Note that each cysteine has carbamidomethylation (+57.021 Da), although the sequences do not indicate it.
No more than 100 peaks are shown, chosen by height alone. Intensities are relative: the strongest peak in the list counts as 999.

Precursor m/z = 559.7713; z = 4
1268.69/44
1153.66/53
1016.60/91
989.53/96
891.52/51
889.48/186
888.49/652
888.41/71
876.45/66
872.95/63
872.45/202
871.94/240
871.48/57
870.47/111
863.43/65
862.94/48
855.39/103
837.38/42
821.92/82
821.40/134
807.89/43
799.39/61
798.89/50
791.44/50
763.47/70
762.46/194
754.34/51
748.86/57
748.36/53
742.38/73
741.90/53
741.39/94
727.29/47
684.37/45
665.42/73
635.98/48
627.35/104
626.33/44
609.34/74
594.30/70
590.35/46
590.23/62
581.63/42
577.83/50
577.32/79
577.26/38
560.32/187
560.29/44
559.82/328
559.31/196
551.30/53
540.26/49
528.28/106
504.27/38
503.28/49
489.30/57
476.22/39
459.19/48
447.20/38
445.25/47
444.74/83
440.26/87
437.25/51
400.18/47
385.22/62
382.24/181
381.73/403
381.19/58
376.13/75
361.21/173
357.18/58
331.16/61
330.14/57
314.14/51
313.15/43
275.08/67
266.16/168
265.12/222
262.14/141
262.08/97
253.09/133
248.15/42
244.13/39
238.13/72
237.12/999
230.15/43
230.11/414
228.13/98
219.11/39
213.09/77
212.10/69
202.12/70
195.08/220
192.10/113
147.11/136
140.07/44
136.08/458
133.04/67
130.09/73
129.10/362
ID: TQTYTCNVN[Deamidated]HKPSNTKVDK, 0.95
Modifications: deamidation on N9
Precursor error: -1.3 ppm
Matched intensity: 46%
Cleavages seen: 15 of 18
From protein: Immunoglobulin heavy constant gamma 3 (IGHG3, P01860)
Location: 78-96
Measured neutral mass: 2235.056 Da
Order not shown by the fragments: T1-Q2, V8-N9, S13-N14
Fragment ions: 129.10 is y1-H2O+ | 130.09 is y1-NH3+ | 133.04 is imm C(cam) | 136.08 is imm Y | 147.11 is y1+ | 202.12 is a2+ | 212.10 is b2-H2O+ | 213.09 is b2-NH3+ | 230.11 is b2+ | 244.13 is y2-H2O+ | 262.14 is y2+ | 313.15 is b3-H2O+ | 314.14 is b3-NH3+ | 331.16 is b3+ | 361.21 is y3+ | 376.13 is int. TCN | 381.19 is int. N[Deamidated]HK | 385.22 is y10+++ | 400.18 is int. PSNT | 444.74 is y8++ | 476.22 is b4-H2O+ | 489.30 is y4+ | 528.28 is int. PSNTK | 577.26 is b5-H2O+ | 577.32 is y10++ | 577.83 is y10++ 13C | 581.63 is y15+++ | 590.35 is y5+ | 626.33 is y11-NH3++ | 627.35 is int. PSNTKV | 635.98 is y16+++ | 684.37 is y12++ | 741.39 is y13++ | 741.90 is y13++ 13C | 791.44 is y7+ | 821.40 is y14++ | 862.94 is y15-H2O++ | 863.43 is y15-NH3++ | 870.47 is y8-H2O+ | 871.94 is y15++ | 872.45 is y15++ 13C | 872.95 is y15++ 13C2 | 888.49 is y8+ | 1016.60 is y9+ | 1153.66 is y10+

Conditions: Species of origin: Homo sapiens. The sample: clinical group: histologically normal; time: fetal; material: gut; extract: basic reversed-phase peptide fractionation; method: basic reversed-phase fractionation, LTQ Orbitrap Elite; fraction: 12. Fragmentation technique: HCD.